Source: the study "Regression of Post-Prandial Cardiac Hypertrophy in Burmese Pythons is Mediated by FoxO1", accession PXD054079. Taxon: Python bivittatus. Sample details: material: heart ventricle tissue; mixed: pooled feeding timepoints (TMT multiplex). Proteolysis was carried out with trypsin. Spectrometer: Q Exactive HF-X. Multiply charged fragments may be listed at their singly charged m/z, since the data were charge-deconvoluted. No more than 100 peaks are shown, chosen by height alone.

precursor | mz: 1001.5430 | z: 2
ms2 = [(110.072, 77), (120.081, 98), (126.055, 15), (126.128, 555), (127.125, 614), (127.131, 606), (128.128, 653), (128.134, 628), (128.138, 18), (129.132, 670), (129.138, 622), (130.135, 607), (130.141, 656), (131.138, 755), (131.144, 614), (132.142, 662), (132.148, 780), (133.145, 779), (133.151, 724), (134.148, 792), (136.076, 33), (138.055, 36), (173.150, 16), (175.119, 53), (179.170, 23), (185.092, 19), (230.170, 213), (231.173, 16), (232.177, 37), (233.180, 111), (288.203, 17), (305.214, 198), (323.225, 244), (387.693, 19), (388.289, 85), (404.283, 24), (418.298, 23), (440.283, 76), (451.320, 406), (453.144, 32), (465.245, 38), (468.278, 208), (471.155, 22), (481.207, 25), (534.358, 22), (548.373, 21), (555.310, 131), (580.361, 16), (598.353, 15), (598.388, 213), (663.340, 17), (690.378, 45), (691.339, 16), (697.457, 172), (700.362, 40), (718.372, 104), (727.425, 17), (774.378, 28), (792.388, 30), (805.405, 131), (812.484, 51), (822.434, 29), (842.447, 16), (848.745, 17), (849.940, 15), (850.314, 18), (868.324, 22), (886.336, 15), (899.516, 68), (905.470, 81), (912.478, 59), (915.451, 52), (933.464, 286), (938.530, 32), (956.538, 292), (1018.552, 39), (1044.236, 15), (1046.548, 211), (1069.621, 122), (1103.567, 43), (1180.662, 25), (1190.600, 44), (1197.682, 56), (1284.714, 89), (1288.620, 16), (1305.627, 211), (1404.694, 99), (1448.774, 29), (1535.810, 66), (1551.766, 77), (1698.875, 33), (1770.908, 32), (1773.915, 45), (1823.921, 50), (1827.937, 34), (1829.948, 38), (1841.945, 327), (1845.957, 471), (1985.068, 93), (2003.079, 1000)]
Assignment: (+304.21)-YSYSQIGSDVFK(+304.21)
Match confidence: high, 99%
Calculated monoisotopic mass: 2001.0704 Da; Mass error: +0.5 ppm; Protein match: Reticulon (RTN4, A0A9F3VZH3); Observed mass: 2001.071 Da; Residues the ladder does not order: none
Assignments:
134.148	reporter ion
132.148	reporter ion
133.145	reporter ion
131.138	reporter ion
133.151	reporter ion
129.132	reporter ion
132.142	reporter ion
130.141	reporter ion
128.128	reporter ion
128.134	reporter ion
129.138	reporter ion
131.144	reporter ion
127.125	reporter ion
130.135	reporter ion
127.131	reporter ion
126.128	reporter ion
451.320	y1
956.538	y6
933.464	b5
598.388	y2
1046.548	b6
1305.627	b9
468.278	b1
305.214	intact tag
697.457	y3
805.405	b4
555.310	b2
1069.621	y7
718.372	b3
1404.694	b10
120.081	imm(F)
1284.714	y9
905.470	a5
1551.766	b11
440.283	a1
899.516	y5
1197.682	y8
915.451	b5-H2O
812.484	y4
690.378	a3
1190.600	b8
1103.567	b7
700.362	b3-H2O
1018.552	a6
136.076	imm(Y)
938.530	y6-H2O
1180.662	y8-NH3
128.138	reporter ion